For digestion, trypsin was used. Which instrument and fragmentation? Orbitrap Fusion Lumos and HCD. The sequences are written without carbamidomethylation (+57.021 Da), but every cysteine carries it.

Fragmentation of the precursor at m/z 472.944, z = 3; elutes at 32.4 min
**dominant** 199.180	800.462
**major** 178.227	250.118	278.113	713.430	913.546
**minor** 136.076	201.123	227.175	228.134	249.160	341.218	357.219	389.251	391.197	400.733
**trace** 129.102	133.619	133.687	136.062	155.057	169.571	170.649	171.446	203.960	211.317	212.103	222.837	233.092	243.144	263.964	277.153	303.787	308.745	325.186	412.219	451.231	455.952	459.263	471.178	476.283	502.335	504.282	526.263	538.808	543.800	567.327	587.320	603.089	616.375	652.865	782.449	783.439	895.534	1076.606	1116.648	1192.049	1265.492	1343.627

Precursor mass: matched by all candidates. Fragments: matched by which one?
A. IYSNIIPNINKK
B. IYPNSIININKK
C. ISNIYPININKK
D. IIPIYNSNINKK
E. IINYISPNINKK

(E)
Matched b and y ions by option: 6 for A, 4 for B, 4 for C, 4 for D and 13 for E.

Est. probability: 99%
Peak annotations: y7 = 800.462; a2 = 199.180; int NY-CO = 250.118; y8 = 913.546; y6 = 713.430; int NY = 278.113; int INY = 391.197; int IN = 228.134; immonium Y = 136.076; int YI-CO = 249.160; b2 = 227.175; y3 = 389.251; y7++ = 400.733; y6++ = 357.219; int IS = 201.123; b3 = 341.218; y5 = 616.375; y1-H2O = 129.102; y4 = 502.335; y9++ = 538.808; b7-H2O = 783.439; a4 = 476.283; b4 = 504.282; int PNINK = 567.327; int YI = 277.153; y8-H2O = 895.534; int PN = 212.103; int NK = 243.144; y10-NH3++ = 587.320; y9 = 1076.606; int PNI = 325.186; int ISPN = 412.219; y7-H2O = 782.449